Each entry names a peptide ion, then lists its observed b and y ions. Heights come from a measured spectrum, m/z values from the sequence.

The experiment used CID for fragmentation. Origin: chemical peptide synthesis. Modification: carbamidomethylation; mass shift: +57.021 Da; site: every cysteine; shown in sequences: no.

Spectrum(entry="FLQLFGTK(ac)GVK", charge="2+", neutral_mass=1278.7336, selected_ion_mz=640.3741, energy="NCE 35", peak_list=[
    (261.1598, 900, "b2"),
    (303.2027, 1000, "y3"),
    (389.2183, 3101, "b3"),
    (389.7265, 600, "y7 2+"),
    (473.3082, 800, "y4"),
    (502.3024, 2700, "b4"),
    (510.2979, 3301, "y9 2+"),
    (567.3213, 400, "b10 2+"),
    (574.3559, 1100, "y5"),
    (631.3774, 10000, "y6"),
    (649.3708, 1300, "b5"),
    (706.3923, 700, "b6"),
    (778.4457, 6001, "y7"),
    (807.4399, 400, "b7"),
    (891.5298, 4199, "y8"),
    (977.5455, 1200, "b8"),
    (1019.5884, 2000, "y9"),
    (1034.5669, 300, "b9"),
    (1133.6354, 2900, "b10")
])

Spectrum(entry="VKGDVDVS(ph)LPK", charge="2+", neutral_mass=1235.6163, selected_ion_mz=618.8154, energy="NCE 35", peak_list=[
    (228.1707, 4600, "b2"),
    (244.1656, 5498, "y2"),
    (285.1921, 400, "b3"),
    (307.6609, 100, "b6 2+"),
    (312.1618, 400, "y5 2+"),
    (357.2496, 3501, "y3"),
    (369.6753, 600, "y6 2+"),
    (400.2191, 3701, "b4"),
    (419.2095, 200, "y7 2+"),
    (440.6942, 1300, "b8 2+"),
    (476.7230, 500, "y8 2+"),
    (497.2363, 1500, "b9 2+"),
    (499.2875, 4299, "b5"),
    (505.2337, 5400, "y9 2+"),
    (524.2480, 10000, "y4"),
    (545.7626, 800, "b10 2+"),
    (623.3164, 100, "y5"),
    (713.3828, 2200, "b7"),
    (738.3433, 2600, "y6"),
    (837.4117, 2400, "y7"),
    (880.3812, 1100, "b8"),
    (952.4387, 300, "y8"),
    (993.4653, 4800, "b9"),
    (1009.4601, 9102, "y9"),
    (1090.5181, 1600, "b10")
])

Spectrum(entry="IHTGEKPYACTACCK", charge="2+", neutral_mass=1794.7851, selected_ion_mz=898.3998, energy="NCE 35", peak_list=[
    (307.1435, 600, "y2"),
    (352.1979, 500, "b3"),
    (467.1741, 600, "y3"),
    (538.2112, 2000, "y4"),
    (629.7725, 400, "y10 2+"),
    (639.2589, 700, "y5"),
    (665.3165, 200, "b12 2+"),
    (666.3569, 2200, "b6"),
    (722.8045, 300, "y12 2+"),
    (745.3318, 200, "b13 2+"),
    (773.3284, 4700, "y13 2+"),
    (799.2896, 1200, "y6"),
    (825.3471, 1300, "b14 2+"),
    (841.8578, 1899, "y14 2+"),
    (870.3267, 1801, "y7"),
    (926.4730, 500, "b8"),
    (997.5101, 800, "b9"),
    (1033.3900, 400, "y8"),
    (1130.4427, 10000, "y9"),
    (1157.5408, 500, "b10"),
    (1258.5377, 2200, "y10"),
    (1329.6256, 1100, "b12"),
    (1387.5803, 200, "y11"),
    (1444.6018, 1600, "y12"),
    (1489.6562, 700, "b13"),
    (1545.6494, 2100, "y13")
])

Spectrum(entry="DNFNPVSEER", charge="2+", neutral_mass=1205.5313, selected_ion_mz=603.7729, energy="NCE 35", peak_list=[
    (230.0771, 1801, "b2"),
    (304.1616, 600, "y2"),
    (358.6823, 500, "y6 2+"),
    (377.1456, 1700, "b3"),
    (415.7038, 300, "y7 2+"),
    (433.2041, 800, "y3"),
    (489.2380, 1200, "y8 2+"),
    (491.1885, 3999, "b4"),
    (520.2361, 2400, "y4"),
    (546.2595, 500, "y9 2+"),
    (619.3046, 400, "y5"),
    (687.3097, 1100, "b6"),
    (716.3574, 10000, "y6"),
    (774.3417, 400, "b7"),
    (830.4003, 4199, "y7"),
    (903.3843, 300, "b8"),
    (977.4687, 2000, "y8"),
    (1032.4269, 300, "b9")
])

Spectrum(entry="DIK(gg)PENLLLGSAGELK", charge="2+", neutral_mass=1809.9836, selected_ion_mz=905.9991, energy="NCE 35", peak_list=[
    (389.2395, 100, "y3"),
    (446.2609, 200, "y4"),
    (471.2562, 3999, "b3"),
    (517.2980, 200, "y5"),
    (568.3090, 100, "b4"),
    (604.3301, 400, "y6"),
    (661.3515, 1600, "y7"),
    (670.8746, 200, "y13 2+"),
    (683.3723, 100, "b12 2+"),
    (697.3515, 100, "b5"),
    (711.8830, 100, "b13 2+"),
    (774.4356, 1100, "y8"),
    (776.4043, 400, "b14 2+"),
    (791.9436, 6499, "y14 2+"),
    (811.3945, 300, "b6"),
    (832.9464, 100, "b15 2+"),
    (848.4856, 1700, "y15 2+"),
    (887.5197, 1801, "y9"),
    (924.4785, 300, "b7"),
    (1000.6037, 300, "y10"),
    (1037.5626, 400, "b8"),
    (1114.6466, 500, "y11"),
    (1150.6466, 700, "b9"),
    (1207.6681, 200, "b10"),
    (1243.6892, 100, "y12"),
    (1294.7002, 200, "b11"),
    (1340.7421, 10000, "y13"),
    (1365.7373, 100, "b12"),
    (1551.8013, 200, "b14"),
    (1664.8854, 100, "b15")
])

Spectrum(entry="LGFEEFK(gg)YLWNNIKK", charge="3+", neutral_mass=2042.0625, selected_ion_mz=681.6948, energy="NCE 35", peak_list=[
    (275.2078, 200, "y2"),
    (318.1812, 200, "b3"),
    (388.2918, 200, "y3"),
    (401.7321, 400, "y6 2+"),
    (447.2238, 600, "b4"),
    (458.2742, 500, "y7 2+"),
    (502.3347, 400, "y4"),
    (539.8058, 700, "y8 2+"),
    (564.7717, 500, "b8 2+"),
    (576.2664, 700, "b5"),
    (616.3777, 1300, "y5"),
    (621.3137, 200, "b9 2+"),
    (660.8748, 1801, "y9 2+"),
    (714.3533, 200, "b10 2+"),
    (723.3348, 400, "b6"),
    (734.4090, 1801, "y10 2+"),
    (771.3748, 100, "b11 2+"),
    (798.9303, 2100, "y11 2+"),
    (802.4570, 1801, "y6"),
    (828.3963, 400, "b12 2+"),
    (863.4516, 5898, "y12 2+"),
    (884.9383, 500, "b13 2+"),
    (915.5411, 700, "y7"),
    (936.9858, 6499, "y13 2+"),
    (948.9858, 300, "b14 2+"),
    (965.4727, 10000, "b7"),
    (1078.6044, 600, "y8"),
    (1128.5360, 300, "b8"),
    (1241.6201, 200, "b9")
])

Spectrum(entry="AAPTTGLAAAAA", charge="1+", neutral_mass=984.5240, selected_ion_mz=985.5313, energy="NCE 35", peak_list=[
    (442.2296, 200, "b5"),
    (612.3351, 600, "b7"),
    (683.3723, 2100, "b8"),
    (754.4094, 3601, "b9"),
    (825.4465, 7300, "b10"),
    (843.4570, 1200, "y10"),
    (896.4836, 10000, "b11"),
    (914.4942, 200, "y11")
])